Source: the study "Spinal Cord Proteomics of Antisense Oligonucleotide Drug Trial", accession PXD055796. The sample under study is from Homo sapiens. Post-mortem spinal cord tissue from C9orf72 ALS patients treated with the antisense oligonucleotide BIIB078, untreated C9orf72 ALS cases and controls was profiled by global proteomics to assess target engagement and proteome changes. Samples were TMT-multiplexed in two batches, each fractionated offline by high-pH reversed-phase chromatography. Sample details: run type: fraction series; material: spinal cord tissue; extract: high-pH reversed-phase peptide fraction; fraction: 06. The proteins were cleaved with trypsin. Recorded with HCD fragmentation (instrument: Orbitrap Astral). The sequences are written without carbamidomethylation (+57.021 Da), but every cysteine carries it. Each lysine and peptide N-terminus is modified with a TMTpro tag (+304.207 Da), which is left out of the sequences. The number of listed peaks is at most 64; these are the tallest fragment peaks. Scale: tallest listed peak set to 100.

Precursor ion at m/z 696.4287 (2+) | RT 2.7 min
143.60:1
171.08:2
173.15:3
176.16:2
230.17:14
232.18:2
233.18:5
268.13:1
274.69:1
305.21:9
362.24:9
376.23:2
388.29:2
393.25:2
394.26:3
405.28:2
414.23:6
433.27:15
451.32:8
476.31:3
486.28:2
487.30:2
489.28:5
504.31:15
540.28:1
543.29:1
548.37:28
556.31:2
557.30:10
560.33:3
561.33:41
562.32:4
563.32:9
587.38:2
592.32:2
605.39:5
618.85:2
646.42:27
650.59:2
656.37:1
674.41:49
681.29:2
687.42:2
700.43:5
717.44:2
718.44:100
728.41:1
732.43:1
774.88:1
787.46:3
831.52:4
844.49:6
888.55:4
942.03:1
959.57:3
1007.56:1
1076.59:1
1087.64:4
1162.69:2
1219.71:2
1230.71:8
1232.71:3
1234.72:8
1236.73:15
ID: GAPGVTGPK
Chance of being right: 0.95
Calculated monoisotopic mass: 1390.8429 Da
Mass error: -0.1 ppm
Intensity explained: 19%
Bond coverage: 5 of 8
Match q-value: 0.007
From protein: Collagen alpha-2(IV) chain (COL4A2, P08572)
Residues: 94-102
Neutral mass: 1390.843 Da
Labelled peaks:
305.21 → tag ion
362.24 → b1
394.26 → y5-H2O^2
405.28 → a2
433.27 → b2
451.32 → y1
548.37 → y2
587.38 → y3-H2O
605.39 → y3
687.42 → precursor-H2O^2
787.46 → b6
844.49 → b7